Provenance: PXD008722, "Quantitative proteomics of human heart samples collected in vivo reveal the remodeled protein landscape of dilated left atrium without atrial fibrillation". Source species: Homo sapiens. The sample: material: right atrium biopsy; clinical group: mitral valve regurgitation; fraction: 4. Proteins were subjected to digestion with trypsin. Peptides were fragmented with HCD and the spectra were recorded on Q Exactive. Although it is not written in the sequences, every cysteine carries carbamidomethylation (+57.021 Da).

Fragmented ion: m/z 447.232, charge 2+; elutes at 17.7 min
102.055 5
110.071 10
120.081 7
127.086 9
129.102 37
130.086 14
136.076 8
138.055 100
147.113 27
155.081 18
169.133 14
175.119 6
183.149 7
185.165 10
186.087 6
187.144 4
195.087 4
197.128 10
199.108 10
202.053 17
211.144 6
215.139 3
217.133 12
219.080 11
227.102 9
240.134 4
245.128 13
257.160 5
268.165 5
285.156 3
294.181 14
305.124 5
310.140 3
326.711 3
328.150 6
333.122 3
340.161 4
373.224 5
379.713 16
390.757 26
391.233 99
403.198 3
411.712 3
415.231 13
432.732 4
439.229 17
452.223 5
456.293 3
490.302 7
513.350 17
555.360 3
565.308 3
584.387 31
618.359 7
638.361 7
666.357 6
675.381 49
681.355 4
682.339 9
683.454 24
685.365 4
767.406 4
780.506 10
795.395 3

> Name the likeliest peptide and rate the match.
{"AM[+15.9949]GGAVPFK": "secure"}

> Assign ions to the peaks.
{"imm F": 120.081, "y1-H2O": 129.102, "y1-NH3": 130.086, "y1": 147.113, "b2-CH4SO": 155.081, "internal GGA": 186.087, "b2": 219.080, "internal AVP": 268.165, "internal GGAV": 285.156, "y2": 294.181, "b4": 333.122, "b5-CH4SO": 340.161, "y3-H2O": 373.224, "y8-CH4SO++": 379.713, "y3": 391.233, "y8-NH3++": 403.198, "y8++": 411.712, "prec-CH4SO++": 415.231, "b6-CH4SO": 439.229, "y4": 490.302, "y6": 618.359, "y7": 675.381}
Probably co-isolated: LPVAPLRK, 2+, precursor 447.30. Ions: b2 211.144, y4 513.350, y5 584.387, y6 683.454, y7 780.506